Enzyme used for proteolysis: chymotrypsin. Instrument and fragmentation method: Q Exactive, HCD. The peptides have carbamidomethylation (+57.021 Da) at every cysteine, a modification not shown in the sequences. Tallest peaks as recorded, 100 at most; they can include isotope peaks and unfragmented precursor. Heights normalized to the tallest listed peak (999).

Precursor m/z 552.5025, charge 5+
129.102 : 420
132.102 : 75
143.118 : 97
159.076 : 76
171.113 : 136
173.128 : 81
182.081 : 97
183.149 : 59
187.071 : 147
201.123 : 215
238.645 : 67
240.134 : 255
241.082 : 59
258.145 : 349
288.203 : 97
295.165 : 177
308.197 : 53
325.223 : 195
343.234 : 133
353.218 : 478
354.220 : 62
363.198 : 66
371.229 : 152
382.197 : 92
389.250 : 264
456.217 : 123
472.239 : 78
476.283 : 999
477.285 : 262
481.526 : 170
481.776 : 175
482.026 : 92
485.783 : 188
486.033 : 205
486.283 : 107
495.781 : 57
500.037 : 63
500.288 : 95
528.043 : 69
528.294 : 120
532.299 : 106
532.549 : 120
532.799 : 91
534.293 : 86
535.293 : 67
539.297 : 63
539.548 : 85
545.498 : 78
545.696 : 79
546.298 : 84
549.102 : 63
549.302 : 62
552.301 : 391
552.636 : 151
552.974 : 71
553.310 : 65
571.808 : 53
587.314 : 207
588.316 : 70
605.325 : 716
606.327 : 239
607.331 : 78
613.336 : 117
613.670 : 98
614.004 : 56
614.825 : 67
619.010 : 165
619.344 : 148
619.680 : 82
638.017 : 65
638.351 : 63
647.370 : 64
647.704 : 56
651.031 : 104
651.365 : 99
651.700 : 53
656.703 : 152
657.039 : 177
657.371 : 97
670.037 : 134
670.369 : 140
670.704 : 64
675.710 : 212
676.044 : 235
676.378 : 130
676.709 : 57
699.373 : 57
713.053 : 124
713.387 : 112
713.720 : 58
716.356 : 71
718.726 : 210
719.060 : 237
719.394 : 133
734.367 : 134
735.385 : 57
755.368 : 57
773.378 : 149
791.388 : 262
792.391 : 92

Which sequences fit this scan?
KVEDKEKELEKIKQELGEESTRL [very strong]

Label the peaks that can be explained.
132.102 -> y1 +L, 288.203 -> y2 +R, 389.250 -> y3 +T, 476.283 -> y4 +S, 238.645 -> y4++, 605.325 -> y5 +E, 734.367 -> y6 +E, 791.388 -> y7 +G, 472.239 -> b4, 614.825 -> b10++, 619.010 -> b15+++, 656.703 -> b16+++ +L, 675.710 -> b17+++ +G, 718.726 -> b18+++ +E, 587.314 -> y5-H2O, 716.356 -> y6-H2O, 773.378 -> y7-H2O, 549.102 -> precursor-NH3^5, 353.218 -> internal KEL-H2O, 371.229 -> internal KEL, 354.220 -> internal KEL-H2O 13C, 477.285 -> y4 13C, 549.302 -> precursor-NH3^5 13C, 588.316 -> y5-H2O 13C, 606.327 -> y5 13C, 607.331 -> y5 13C2, 619.344 -> b15+++ 13C, 619.680 -> b15+++ 13C2, 657.039 -> b16+++ 13C, 657.371 -> b16+++ 13C2, 676.044 -> b17+++ 13C, 676.378 -> b17+++ 13C2, 676.709 -> b17+++ 13C3, 719.060 -> b18+++ 13C, 719.394 -> b18+++ 13C2, 792.391 -> y7 13C

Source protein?
Protein PRRC2B (PRRC2B, Q5JSZ5), residues 951 to 973.

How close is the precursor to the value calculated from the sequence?
The m/z should be 552.5025 in theory, so the error is 0.0 ppm.